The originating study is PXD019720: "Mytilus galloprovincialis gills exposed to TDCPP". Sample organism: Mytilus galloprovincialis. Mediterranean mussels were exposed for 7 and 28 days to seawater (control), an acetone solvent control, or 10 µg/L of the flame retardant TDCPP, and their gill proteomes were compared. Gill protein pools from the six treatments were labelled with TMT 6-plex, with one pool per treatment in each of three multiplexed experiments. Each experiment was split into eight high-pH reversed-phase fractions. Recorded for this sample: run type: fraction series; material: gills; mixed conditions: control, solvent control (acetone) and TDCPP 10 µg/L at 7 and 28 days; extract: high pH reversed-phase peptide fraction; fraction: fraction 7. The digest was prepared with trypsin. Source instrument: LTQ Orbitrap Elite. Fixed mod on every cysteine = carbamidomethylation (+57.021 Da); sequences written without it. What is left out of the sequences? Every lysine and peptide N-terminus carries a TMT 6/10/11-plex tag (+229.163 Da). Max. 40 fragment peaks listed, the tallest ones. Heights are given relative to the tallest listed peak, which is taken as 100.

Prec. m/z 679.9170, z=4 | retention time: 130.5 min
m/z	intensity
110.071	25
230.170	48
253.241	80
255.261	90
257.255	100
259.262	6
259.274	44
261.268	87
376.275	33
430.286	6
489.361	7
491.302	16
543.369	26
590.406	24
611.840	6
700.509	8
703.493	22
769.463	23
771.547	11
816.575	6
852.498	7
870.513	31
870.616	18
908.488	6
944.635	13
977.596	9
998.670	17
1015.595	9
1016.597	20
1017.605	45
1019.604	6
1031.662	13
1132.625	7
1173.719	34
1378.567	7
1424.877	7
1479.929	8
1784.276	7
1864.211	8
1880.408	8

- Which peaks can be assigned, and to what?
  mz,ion
376.275,y1 +K
491.302,y2 +D
977.596,y4 +EK
1173.719,y6 +PV
700.509,b2 +KL
771.547,b3 +A
870.616,b4 +V
998.670,b5 +Q
870.513,b12(2+)
1479.929,b10-64
230.170,intact tag

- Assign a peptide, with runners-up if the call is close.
  KLAVQLGM[Oxidation]LDPVEKDK (confidence 99%)